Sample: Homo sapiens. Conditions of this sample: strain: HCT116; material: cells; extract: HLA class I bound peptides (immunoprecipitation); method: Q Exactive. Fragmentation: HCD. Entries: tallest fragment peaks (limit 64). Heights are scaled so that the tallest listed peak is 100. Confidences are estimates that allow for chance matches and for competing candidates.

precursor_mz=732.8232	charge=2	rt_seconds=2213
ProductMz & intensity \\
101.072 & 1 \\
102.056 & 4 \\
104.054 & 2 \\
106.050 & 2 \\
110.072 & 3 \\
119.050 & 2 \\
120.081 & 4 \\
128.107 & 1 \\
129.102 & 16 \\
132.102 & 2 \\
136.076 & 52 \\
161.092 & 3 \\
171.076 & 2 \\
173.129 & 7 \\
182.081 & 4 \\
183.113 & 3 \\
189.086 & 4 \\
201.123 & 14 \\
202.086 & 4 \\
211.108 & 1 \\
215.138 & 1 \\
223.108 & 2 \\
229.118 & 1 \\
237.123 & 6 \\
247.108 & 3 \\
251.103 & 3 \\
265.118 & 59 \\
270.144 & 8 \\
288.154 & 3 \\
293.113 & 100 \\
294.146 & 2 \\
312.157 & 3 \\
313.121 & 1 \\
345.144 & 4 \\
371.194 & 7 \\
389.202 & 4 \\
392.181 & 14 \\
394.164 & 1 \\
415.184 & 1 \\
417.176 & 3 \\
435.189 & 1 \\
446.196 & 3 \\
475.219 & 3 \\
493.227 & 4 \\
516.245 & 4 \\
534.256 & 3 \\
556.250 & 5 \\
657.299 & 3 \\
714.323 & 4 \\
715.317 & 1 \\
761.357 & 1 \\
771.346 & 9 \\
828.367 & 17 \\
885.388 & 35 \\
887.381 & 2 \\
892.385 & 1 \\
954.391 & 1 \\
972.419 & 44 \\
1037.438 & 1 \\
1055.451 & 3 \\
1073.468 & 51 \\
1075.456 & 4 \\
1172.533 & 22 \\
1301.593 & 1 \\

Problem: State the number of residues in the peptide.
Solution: It has 14 residues.

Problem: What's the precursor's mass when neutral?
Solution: The value is 1463.632 Da, the product of (m/z − 1.00728) and 2.

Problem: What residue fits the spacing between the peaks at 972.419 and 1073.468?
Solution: Spacing 101.049 -> threonine (T), residue mass 101.048.

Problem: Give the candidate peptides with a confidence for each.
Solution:
  YEVTSGGGGTSRMY, confident

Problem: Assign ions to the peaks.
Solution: 293.113 is b2 | 265.118 is a2 | 136.076 is imm Y | 1073.468 is y11 | 972.419 is y10 | 885.388 is y9 | 1172.533 is y12 | 828.367 is y8 | 201.123 is int. VT | 392.181 is b3 | 771.346 is y7 | 270.144 is int. VTS-H2O | 173.129 is int. VT-CO | 556.250 is y4 | 102.056 is imm E | 182.081 is y1 | 714.323 is y6 | 493.227 is b4 | 189.086 is int. TS | 657.299 is y5 | 161.092 is int. TS-CO | 183.113 is int. VT-H2O | 288.154 is int. VTS | 475.219 is b4-H2O | 1055.451 is y11-H2O | 104.054 is imm M | 171.076 is int. TS-H2O | 313.121 is y2 | 211.108 is int. EV-H2O | 229.118 is int. EV

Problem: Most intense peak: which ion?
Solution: m/z 293.113 is labelled b2, which refers to the first 2 residues (YE), charge 1+.